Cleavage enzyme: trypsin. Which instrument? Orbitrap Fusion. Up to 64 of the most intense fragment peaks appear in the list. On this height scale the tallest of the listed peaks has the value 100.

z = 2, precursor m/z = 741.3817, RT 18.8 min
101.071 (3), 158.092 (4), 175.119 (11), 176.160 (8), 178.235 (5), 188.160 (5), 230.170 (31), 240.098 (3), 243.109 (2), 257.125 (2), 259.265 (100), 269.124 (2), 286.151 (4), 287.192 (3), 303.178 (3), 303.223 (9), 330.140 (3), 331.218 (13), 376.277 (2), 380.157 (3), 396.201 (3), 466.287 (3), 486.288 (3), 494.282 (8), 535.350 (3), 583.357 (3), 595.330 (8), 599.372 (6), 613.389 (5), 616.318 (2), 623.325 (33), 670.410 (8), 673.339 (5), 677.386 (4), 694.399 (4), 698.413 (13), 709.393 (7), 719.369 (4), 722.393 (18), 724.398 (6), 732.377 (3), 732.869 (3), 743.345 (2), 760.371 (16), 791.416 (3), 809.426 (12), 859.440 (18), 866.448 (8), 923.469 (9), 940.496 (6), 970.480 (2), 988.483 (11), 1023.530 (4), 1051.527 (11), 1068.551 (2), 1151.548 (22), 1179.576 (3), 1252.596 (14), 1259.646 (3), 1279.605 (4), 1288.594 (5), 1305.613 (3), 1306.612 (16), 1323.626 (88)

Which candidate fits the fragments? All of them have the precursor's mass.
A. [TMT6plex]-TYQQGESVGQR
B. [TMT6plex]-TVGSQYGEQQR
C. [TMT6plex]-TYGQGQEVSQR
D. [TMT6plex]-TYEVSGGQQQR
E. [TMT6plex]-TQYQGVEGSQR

D fits best. A count of matched b and y ions gives 8 for A, 6 for B, 7 for C, 16 for D and 6 for E.

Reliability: 99%
Fragment ions: 623.325 -> b3, 230.170 -> cleaved tag, 1151.548 -> y10, 722.393 -> b4, 859.440 -> y8, 760.371 -> y7, 331.218 -> b1, 809.426 -> b5, 175.119 -> y1, 988.483 -> y9, 1051.527 -> b8, 923.469 -> b7, 303.223 -> a1, 595.330 -> a3, 866.448 -> b6, 494.282 -> b2, 673.339 -> y6, 158.092 -> y1-17, 1023.530 -> a8, 694.399 -> a4, 286.151 -> y2-17, 732.377 -> precursor-18(2+), 101.071 -> imm. Q, 466.287 -> a2, 791.416 -> b5-18, 303.178 -> y2, 330.140 -> int SGGQ, 732.869 -> precursor-17(2+), 970.480 -> y9-18, 743.345 -> y7-17, 616.318 -> y5, 243.109 -> int GGQ